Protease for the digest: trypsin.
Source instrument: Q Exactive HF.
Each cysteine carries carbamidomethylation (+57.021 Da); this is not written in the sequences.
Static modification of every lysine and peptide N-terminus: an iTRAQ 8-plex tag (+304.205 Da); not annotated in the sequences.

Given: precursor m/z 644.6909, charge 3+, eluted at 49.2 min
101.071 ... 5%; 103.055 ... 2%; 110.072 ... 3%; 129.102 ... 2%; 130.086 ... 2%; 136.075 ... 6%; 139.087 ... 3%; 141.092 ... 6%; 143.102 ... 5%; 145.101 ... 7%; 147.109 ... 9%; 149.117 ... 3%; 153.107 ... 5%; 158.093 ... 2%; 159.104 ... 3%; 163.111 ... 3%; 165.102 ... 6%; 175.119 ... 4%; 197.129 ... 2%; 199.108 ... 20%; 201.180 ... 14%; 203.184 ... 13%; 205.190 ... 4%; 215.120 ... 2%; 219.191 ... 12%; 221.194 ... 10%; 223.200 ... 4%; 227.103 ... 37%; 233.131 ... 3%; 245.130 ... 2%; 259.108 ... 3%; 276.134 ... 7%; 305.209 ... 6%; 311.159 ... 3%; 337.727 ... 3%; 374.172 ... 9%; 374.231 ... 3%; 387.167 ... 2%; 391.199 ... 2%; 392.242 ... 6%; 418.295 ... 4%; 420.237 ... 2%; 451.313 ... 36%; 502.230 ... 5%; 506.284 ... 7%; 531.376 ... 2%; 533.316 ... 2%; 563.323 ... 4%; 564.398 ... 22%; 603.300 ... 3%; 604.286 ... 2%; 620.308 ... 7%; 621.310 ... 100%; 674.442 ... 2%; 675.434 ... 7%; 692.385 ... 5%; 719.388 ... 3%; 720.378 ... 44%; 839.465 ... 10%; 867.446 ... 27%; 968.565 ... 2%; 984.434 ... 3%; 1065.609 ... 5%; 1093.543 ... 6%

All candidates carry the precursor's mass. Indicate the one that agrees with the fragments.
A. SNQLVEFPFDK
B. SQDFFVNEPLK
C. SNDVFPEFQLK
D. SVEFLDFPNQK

SNDVFPEFQLK, labeled C.

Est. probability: 99%
Peak annotations: y1 = 451.313, y2 = 564.398, y5 = 968.565, y6 = 1065.609, y6²⁺ = 533.316, b1 = 392.242, b2 = 506.284, b3 = 621.310, b4 = 720.378, b5 = 867.446, b7 = 1093.543, y3-H2O = 674.442, y3-NH3 = 675.434, b3-H2O = 603.300, b3-NH3 = 604.286, a4 = 692.385, int PE-CO = 199.108, int PE = 227.103, int FQ = 276.134, imm. Q = 101.071, cleaved tag = 305.209